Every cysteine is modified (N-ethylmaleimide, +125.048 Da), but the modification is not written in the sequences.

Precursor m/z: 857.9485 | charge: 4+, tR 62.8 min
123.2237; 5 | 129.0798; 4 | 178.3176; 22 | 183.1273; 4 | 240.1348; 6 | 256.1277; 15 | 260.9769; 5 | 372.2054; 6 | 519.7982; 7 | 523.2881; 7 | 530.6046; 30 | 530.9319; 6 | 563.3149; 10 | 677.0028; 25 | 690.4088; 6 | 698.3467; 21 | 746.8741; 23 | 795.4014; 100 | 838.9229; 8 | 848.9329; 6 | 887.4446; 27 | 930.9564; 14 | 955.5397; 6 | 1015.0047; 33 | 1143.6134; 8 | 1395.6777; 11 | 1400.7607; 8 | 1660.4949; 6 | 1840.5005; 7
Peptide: ASVPPAPVSPPIVTSPASPSPPPPSASTSTGLGHQR
Confidence in the match: tentative
Next best: none close
Fragment matches: 240.13 (b3-H2O+), 256.13 (int. SPA), 523.29 (b6+), 530.60 (y16+++), 677.00 (y21+++), 698.35 (y14++), 746.87 (y15++), 795.40 (y16++), 838.92 (y17++), 887.44 (y18++), 930.96 (y19++), 1015.00 (y21++), 1395.68 (y14+), 1400.76 (b15+)

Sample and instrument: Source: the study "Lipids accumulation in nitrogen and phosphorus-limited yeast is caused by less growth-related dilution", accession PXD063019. The study's record names Yarrowia lipolytica and Rhodotorula toruloides. Experimental condition: strain: IFO0880; material: cells; method: label-free data-dependent acquisition, Orbitrap Fusion Lumos. Protease: trypsin. The spectra were recorded with HCD fragmentation.